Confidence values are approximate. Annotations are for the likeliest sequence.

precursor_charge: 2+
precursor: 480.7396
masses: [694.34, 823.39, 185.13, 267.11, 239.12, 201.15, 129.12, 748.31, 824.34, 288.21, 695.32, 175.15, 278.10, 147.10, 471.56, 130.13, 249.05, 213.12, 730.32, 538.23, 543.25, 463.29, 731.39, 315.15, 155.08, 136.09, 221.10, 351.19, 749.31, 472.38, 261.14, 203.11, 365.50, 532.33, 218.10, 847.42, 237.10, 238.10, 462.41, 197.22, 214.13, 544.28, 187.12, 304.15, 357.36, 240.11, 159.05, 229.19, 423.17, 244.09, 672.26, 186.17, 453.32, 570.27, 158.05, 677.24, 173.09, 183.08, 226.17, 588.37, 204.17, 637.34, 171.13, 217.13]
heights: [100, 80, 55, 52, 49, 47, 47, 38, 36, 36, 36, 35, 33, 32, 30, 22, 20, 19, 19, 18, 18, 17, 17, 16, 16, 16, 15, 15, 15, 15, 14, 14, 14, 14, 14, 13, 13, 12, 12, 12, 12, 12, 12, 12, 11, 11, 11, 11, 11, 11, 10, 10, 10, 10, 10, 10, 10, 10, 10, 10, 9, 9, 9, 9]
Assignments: y1 +R 175.15, y2 +C 278.10, y4 +FI 538.23, y5 +V 637.34, y6 +G 694.34, y7 +E 823.39, b2 +HE 267.11, b4 +GV 423.17, b5 +F 570.27, y1-NH3 158.05, b2-H2O 249.05, a2 239.12, precursor-H2O^2 471.56, y6 isotope 695.32, y7 isotope 824.34
Rank 1: HEGVFICR
P(correct): 0.99
PTMs: none; Explained intensity: 39%; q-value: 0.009; Protein match: rRNA 2'-O-methyltransferase fibrillarin (FBL, P22087); Precursor neutral mass: 959.465 Da; Order taken from the database: none

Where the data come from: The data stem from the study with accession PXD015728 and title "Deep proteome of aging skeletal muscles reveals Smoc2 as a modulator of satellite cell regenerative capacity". Sample from Homo sapiens. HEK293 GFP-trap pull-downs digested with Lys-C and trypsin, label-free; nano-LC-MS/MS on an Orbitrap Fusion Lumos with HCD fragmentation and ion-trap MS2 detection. The enzyme used for digestion was trypsin. MS/MS acquired on Orbitrap Fusion Lumos. Fragment m/z values are accurate only to about 0.5.